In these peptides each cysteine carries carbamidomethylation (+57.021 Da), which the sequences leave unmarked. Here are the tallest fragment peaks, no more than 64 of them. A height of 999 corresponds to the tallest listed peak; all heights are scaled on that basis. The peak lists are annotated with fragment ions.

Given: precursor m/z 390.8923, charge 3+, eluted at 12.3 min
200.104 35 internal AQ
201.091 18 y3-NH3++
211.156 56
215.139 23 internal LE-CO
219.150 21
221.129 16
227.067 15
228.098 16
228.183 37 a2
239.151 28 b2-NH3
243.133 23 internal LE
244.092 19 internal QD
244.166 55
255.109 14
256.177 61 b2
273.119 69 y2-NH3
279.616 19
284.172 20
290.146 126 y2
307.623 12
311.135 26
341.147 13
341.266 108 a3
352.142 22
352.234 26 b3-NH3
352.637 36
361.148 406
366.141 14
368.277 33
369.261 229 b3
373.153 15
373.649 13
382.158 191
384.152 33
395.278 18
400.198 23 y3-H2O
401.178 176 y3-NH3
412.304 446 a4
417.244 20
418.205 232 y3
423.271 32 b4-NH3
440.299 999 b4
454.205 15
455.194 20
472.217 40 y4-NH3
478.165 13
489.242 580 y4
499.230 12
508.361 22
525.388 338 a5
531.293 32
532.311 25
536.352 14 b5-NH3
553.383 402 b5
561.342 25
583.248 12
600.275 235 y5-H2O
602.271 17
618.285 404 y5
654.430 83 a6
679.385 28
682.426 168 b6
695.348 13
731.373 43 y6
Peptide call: RVLALEAQDR (near certain)
Theoretical neutral mass: 1169.6517 Da
Precursor mass error: +2.9 ppm
Intensity explained: 79%
Backbone bonds with an ion: 7 of 9
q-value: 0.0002

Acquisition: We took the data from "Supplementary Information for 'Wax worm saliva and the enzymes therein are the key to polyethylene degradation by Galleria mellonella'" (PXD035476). Material from Galleria mellonella was analysed. Saliva diluted in Tris-Cl/NaCl/DTT/glycerol buffer; tryptic peptides separated on Easy-nLC 1000 with PepMap C18 (15 cm), 60 min gradient; Q Exactive HF, data-dependent top-15 HCD, positive mode; Sequest/Proteome Discoverer search. Sample details: material: saliva; time: larva; medium: beeswax. Proteins were proteolysed with trypsin. MS used: Q Exactive HF.